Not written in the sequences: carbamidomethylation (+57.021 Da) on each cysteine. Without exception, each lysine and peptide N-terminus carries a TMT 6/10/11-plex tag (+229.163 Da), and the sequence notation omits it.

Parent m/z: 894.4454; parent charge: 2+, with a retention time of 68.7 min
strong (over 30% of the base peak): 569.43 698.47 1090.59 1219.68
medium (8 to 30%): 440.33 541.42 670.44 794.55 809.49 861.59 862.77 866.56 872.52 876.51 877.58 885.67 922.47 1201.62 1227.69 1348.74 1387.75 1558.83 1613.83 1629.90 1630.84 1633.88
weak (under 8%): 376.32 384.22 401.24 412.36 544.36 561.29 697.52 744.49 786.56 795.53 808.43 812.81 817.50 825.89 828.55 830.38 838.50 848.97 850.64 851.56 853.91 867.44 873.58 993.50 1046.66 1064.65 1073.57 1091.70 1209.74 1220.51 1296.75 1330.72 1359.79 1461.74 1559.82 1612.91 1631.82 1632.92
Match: PLEEPAPTYCPER (confident, 99%)
Elemental formula: C76[13C]4H123N18[15N]O25S
Matched intensity: 65%
Cleavages seen: 10 of 12
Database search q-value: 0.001
Protein's organism: Homo sapiens
Order taken from the database: P7-T8, P11-E12
Ion assignments:
| m/z | ion |
|---|---|
| 384.22 | y3-NH3 |
| 401.24 | y3 |
| 412.36 | a2 |
| 440.33 | b2 |
| 541.42 | a3 |
| 544.36 | y4-NH3 |
| 561.29 | y4 |
| 569.43 | b3 |
| 670.44 | a4 |
| 698.47 | b4 |
| 795.53 | b5 |
| 808.43 | y6-NH3 |
| 838.50 | a6 |
| 866.56 | b6 |
| 867.44 | b6 13C |
| 885.67 | precursor-H2O^2+ |
| 922.47 | y7 |
| 993.50 | y8 |
| 1046.66 | b8-H2O |
| 1064.65 | b8 |
| 1073.57 | y9-NH3 |
| 1090.59 | y9 |
| 1091.70 | y9 13C |
| 1201.62 | y10-H2O |
| 1209.74 | b9-H2O |
| 1219.68 | y10 |
| 1220.51 | y10 13C |
| 1227.69 | b9 |
| 1330.72 | y11-H2O |
| 1348.74 | y11 |
| 1359.79 | a10 |
| 1387.75 | b10 |
| 1461.74 | y12 |
| 1613.83 | b12 |

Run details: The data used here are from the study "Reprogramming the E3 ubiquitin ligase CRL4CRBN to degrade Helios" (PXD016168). The sample was taken from Homo sapiens. The sample: run type: fraction series; strain: Jurkat; material: cells; health: T-cell acute lymphoblastic leukemia cell line; time: 4 hours; tmt channels: vehicle (DMSO) x3, ALV1 1 µM, ALV2 1 µM; fraction: 18. Proteins were digested with trypsin. The peptide ions were fragmented by CID; the mass spectrometer was Orbitrap Fusion Lumos. Fragment tolerance: 0.5 m/z.